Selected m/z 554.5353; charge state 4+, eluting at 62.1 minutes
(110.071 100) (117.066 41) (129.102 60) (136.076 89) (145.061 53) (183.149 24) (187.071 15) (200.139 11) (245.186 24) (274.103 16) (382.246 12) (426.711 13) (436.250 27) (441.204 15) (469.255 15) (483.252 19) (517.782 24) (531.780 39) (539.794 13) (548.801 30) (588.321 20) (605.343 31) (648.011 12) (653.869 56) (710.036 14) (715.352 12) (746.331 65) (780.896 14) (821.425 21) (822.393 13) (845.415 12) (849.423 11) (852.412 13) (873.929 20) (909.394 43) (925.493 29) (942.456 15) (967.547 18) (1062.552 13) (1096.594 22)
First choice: SGETAKGDYPLEAVRMQHLI, near certain
PTMs: none | Molecular formula: C96H155N27O31S | Precursor mass error: +0.8 ppm | Intensity explained: 65% | Protein's organism: Homo sapiens | Order taken from the database: T4-K6, G7-D8, A13-Q17
Assignments:
- y2, 245.19
- y3, 382.25
- y8, 967.55
- y9, 1096.59
- y9^2, 548.80
- y10^2, 605.34
- y11^2, 653.87
- y11^3, 436.25
- y14^2, 821.43
- y17^3, 648.01
- y19^3, 710.04
- b2, 145.06
- b3, 274.10
- b8, 746.33
- b9, 909.39
- y9-18^2, 539.79
- a2, 117.07
- internal-GE, 187.07
- internal-AK, 200.14
- imm. H, 110.07
- imm. Y, 136.08

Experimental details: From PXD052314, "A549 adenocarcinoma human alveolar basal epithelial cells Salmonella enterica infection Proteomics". The study covers Escherichia coli and Homo sapiens. Conditions of this sample: strain: A549; material: cells. Undigested sample; no protease applied. The peptide ions were fragmented by HCD; the mass spectrometer was Orbitrap Exploris 480.